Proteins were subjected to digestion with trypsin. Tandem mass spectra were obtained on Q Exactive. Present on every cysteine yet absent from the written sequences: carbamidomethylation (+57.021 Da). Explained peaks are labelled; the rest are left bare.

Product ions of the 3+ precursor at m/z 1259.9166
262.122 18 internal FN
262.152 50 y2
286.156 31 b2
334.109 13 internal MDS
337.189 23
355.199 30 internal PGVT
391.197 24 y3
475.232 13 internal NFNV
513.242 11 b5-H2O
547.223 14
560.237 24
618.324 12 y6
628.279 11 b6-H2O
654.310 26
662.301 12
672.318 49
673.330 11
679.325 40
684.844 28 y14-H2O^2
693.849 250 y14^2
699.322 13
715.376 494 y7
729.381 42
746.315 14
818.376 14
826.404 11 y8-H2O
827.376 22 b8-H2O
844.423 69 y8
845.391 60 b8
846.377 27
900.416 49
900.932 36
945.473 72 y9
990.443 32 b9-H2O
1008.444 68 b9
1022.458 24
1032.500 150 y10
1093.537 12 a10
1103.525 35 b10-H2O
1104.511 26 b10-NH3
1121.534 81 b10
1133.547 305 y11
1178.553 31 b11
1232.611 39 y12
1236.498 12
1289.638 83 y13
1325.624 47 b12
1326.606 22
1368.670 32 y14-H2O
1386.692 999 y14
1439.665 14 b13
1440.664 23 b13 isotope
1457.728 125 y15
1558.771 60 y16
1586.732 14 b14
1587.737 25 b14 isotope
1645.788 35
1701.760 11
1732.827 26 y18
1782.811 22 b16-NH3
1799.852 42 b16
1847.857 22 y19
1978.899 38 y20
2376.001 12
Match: VWSGTDAQYLGFNFNVMDSSTAPGVTSTEPGGLESR
Match probability: 99%
Mods: none
Chemical formula: C164H245N43O58S
Precursor error: +0.4 ppm
Bond coverage: 24 of 35
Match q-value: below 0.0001
Measured neutral mass: 3776.728 Da